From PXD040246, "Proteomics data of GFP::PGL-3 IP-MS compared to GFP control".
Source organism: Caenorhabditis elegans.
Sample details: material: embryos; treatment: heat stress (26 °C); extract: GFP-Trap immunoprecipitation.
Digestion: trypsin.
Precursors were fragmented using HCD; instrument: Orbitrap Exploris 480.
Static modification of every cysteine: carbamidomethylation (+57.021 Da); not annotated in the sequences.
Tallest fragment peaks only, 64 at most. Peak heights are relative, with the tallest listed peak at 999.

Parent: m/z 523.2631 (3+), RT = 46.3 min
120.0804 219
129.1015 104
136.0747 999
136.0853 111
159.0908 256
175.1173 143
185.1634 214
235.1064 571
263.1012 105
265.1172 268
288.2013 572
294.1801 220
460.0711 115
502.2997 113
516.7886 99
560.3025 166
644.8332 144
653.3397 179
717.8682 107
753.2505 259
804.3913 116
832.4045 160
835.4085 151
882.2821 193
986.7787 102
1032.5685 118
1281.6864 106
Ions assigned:
mz,ion
120.08,F immonium
159.09,W immonium
175.12,y1
235.11,a2
263.10,b2
288.20,y2
502.30,y4
516.79,y9++
560.30,y10++
644.83,y11-NH3++
653.34,y11++
717.87,y12-H2O++
1032.57,y9
Candidate peptides: {"DFWSSTDKVVDIR": "99%"}
Mods: none; Theoretical neutral mass: 1566.7678 Da; Backbone bonds with an ion: 6 of 12; Species: Caenorhabditis elegans; Neutral mass: 1566.767 Da; Residues whose order the peaks leave open: D1-F2, S5-V9, V10-D11